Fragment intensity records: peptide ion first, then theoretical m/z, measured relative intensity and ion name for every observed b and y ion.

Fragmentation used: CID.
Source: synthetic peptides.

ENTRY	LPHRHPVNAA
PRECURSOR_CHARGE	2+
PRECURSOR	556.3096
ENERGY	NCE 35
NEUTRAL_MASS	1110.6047
Peak m/z	Abund	assignment
211.144	1	b2
275.135	4	y3
321.185	1	b5^2
348.203	4	b3
419.246	6	b7^2
451.241	100	y8^2
471.256	17	y5
476.267	26	b8^2
504.304	11	b4
511.786	25	b9^2
608.315	3	y6
641.363	17	b5
764.416	3	y7
837.484	7	b7
901.475	10	y8

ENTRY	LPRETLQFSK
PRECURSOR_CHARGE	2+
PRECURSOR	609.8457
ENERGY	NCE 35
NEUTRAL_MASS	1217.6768
Peak m/z	Abund	assignment
211.144	1	b2
234.145	27	y2
299.171	1	b5^2
311.682	1	y5^2
355.713	1	b6^2
362.205	1	y6^2
367.245	4	b3
381.213	41	y3
419.743	6	b7^2
426.727	1	y7^2
493.277	9	b8^2
496.288	10	b4
504.777	18	y8^2
509.272	10	y4
536.793	8	b9^2
553.304	39	y9^2
597.336	10	b5
622.356	5	y5
710.420	32	b6
723.404	8	y6
838.478	100	b7
852.446	10	y7
985.547	84	b8
1008.547	2	y8
1072.579	44	b9
1105.600	2	y9

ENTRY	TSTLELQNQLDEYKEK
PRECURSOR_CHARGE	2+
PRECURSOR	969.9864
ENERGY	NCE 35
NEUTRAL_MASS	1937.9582
Peak m/z	Abund	assignment
276.155	2	y2
290.135	1	b3
403.219	4	b4
404.250	15	y3
526.767	2	y8^2
532.261	13	b5
567.314	35	y4
583.788	3	y9^2
645.345	9	b6
647.817	3	y10^2
696.356	63	y5
704.359	16	y11^2
768.881	21	y12^2
773.404	7	b7
811.383	46	y6
832.412	1	b14^2
887.447	9	b8
896.934	3	b15^2
924.467	40	y7
1015.505	11	b9
1052.526	21	y8
1128.589	11	b10
1166.569	100	y9
1243.616	25	b11
1294.627	46	y10
1372.659	14	b12
1407.711	69	y11
1535.722	7	b13
1536.754	35	y12
1649.838	3	y13
1663.817	4	b14
1750.886	1	y14
1792.860	8	b15

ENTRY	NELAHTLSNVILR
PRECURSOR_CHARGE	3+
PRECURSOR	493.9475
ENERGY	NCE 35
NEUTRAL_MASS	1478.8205
Peak m/z	Abund	assignment
175.119	1	y1
201.147	1	y3^2
244.093	11	b2
250.681	1	y4^2
283.140	1	b5^2
288.203	8	y2
307.703	2	y5^2
333.664	1	b6^2
351.219	3	y6^2
357.177	7	b3
390.206	2	b7^2
401.287	36	y3
407.761	1	y7^2
428.214	1	b4
433.722	3	b8^2
458.285	1	y8^2
490.743	1	b9^2
500.355	7	y4
526.814	9	y9^2
540.278	20	b10^2
562.333	18	y10^2
565.273	1	b5
596.820	1	b11^2
614.398	6	y5
618.875	100	y11^2
653.362	1	b12^2
666.321	1	b6
683.396	7	y12^2
701.430	11	y6
779.405	2	b7
814.515	1	y7
866.437	2	b8
915.562	1	y8
980.480	2	b9
1052.621	1	y9
1079.548	1	b10
1123.658	1	y10
1192.632	1	b11

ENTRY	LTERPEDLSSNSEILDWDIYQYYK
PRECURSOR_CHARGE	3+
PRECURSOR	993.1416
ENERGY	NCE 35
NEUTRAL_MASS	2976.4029
Peak m/z	Abund	assignment
299.171	1	b5^2
310.176	7	y2
344.182	1	b3
363.693	1	b6^2
382.684	1	y5^2
421.206	1	b7^2
439.226	1	y6^2
473.239	31	y3
477.748	1	b8^2
500.283	6	b4
521.264	2	b9^2
564.780	1	b10^2
589.779	4	y8^2
597.336	1	b5
601.298	32	y4
621.802	3	b11^2
665.318	8	b12^2
703.835	8	y10^2
726.378	6	b6
729.839	52	b13^2
760.377	11	y11^2
764.361	82	y5
786.381	91	b14^2
824.898	11	y12^2
841.405	11	b7
842.923	76	b15^2
868.414	3	y13^2
877.445	31	y6
925.436	3	y14^2
954.489	19	b8
968.952	3	y15^2
993.476	1	b17^2
1041.521	15	b9
1069.010	2	y17^2
1126.523	1	y18^2
1128.553	6	b10
1178.552	64	y8
1242.596	9	b11
1293.579	100	y9
1329.628	5	b12
1382.143	1	y22^2
1406.663	68	y10
1432.667	1	y23^2
1458.671	17	b13
1519.747	15	y11
1571.755	11	b14
1648.789	2	y12
1684.839	3	b15
1735.821	1	y13
1799.866	2	b16
1849.864	1	y14
1936.896	1	y15
1985.945	1	b17

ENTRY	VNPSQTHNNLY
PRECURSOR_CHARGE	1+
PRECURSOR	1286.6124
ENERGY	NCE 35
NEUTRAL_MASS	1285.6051
Peak m/z	Abund	assignment
523.251	1	y4
526.262	1	b5
627.310	1	b6
660.310	15	y5
761.358	14	y6
764.369	13	b7
878.411	19	b8
889.416	3	y7
976.448	5	y8
992.454	25	b9
1073.501	93	y9
1105.538	100	b10
1187.544	4	y10

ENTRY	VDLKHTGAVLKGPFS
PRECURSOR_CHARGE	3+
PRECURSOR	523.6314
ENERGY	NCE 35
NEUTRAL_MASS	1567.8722
Peak m/z	Abund	assignment
215.103	18	b2
253.118	4	y2
268.147	1	y5^2
297.174	1	b5^2
324.689	6	y6^2
328.187	3	b3
347.698	7	b6^2
350.171	3	y3
374.224	8	y7^2
376.208	8	b7^2
407.193	19	y4
409.742	3	y8^2
411.727	28	b8^2
438.253	5	y9^2
456.282	2	b4
461.261	45	b9^2
488.777	56	y10^2
517.803	100	b10^2
535.287	26	y5
557.306	10	y11^2
581.851	18	b11^2
593.341	6	b5
610.362	4	b12^2
621.354	14	y12^2
648.372	78	y6
658.888	3	b13^2
677.896	84	y13^2
694.388	3	b6
732.422	86	b14^2
735.409	54	y14^2
747.440	29	y7
751.410	3	b7
818.477	13	y8
822.447	11	b8
875.499	9	y9
921.515	4	b9
976.546	2	y10
1034.599	4	b10
1113.605	2	y11
1241.700	1	y12

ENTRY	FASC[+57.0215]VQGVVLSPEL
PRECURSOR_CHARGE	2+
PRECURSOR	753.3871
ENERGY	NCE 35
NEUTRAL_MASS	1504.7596
Peak m/z	Abund	assignment
219.113	1	b2
261.145	1	y2
306.145	1	b3
358.197	22	y3
445.229	34	y4
466.175	1	b4
558.313	9	y5
565.244	3	b5
657.382	100	y6
693.302	9	b6
756.450	1	y7
813.472	7	y8
849.392	88	b8
941.530	4	y9
948.461	14	b9
1040.599	1	y10
1061.545	35	b10
1148.577	15	b11
1200.629	1	y11
1245.630	1	b12
1287.661	1	y12
1358.698	1	y13
1374.672	1	b13

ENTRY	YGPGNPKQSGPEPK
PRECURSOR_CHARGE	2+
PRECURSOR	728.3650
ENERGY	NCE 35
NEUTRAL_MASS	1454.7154
Peak m/z	Abund	assignment
221.092	1	b2
244.166	13	y2
318.145	1	b3
373.208	1	y3
375.166	3	b4
435.738	1	y8^2
465.227	1	b9^2
470.261	2	y4
484.264	1	y9^2
489.209	8	b5
493.738	1	b10^2
527.282	6	y5
541.285	3	y10^2
542.265	1	b11^2
569.796	2	y11^2
586.262	1	b6
606.786	2	b12^2
614.314	8	y6
618.323	100	y12^2
646.833	23	y13^2
655.312	2	b13^2
714.357	3	b7
742.373	4	y7
842.416	5	b8
870.468	3	y8
929.448	4	b9
967.521	75	y9
986.469	4	b10
1081.564	6	y10
1083.522	1	b11
1138.585	4	y11
1212.564	43	b12
1235.638	1	y12
1292.659	1	y13
1309.617	1	b13